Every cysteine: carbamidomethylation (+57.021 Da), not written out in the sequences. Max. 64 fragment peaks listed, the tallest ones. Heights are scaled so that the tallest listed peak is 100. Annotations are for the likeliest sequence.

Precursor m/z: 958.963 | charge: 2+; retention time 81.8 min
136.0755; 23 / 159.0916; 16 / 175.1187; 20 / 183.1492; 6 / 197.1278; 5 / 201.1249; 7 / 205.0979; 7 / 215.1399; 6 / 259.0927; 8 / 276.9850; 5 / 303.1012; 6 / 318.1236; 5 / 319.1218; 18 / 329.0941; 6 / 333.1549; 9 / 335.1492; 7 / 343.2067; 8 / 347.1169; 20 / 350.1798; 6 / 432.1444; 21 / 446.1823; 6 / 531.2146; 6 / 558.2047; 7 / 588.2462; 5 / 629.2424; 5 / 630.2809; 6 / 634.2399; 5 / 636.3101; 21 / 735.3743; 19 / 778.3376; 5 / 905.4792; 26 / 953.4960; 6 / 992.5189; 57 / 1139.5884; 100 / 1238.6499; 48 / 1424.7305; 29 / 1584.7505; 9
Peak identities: 1139.5884 is y10 | 992.5189 is y9 | 1238.6499 is y11 | 1424.7305 is y12 | 905.4792 is y8 | 636.3101 is y5 | 175.1187 is y1 | 347.1169 is int(CW) | 735.3743 is y6 | 319.1218 is int(CW-CO) | 159.0916 is imm(W) | 333.1549 is b3 | 1584.7505 is y13 | 205.0979 is b2 | 201.1249 is int(VT) | 335.1492 is y2 | 446.1823 is int(CWV) | 778.3376 is b6 | 318.1236 is y2-NH3
Rank 1: FGQCWVFSGLVTTVCR [99%]
Modified residues: only the fixed ones
Theoretical neutral mass: 1915.9073 Da
Bond coverage: 11 of 15
Precursor neutral mass: 1915.911 Da

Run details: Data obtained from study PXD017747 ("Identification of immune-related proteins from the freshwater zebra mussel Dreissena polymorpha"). The sample comes from Dreissena polymorpha. Proteolysis: trypsin. Instrument of acquisition: Q Exactive HF.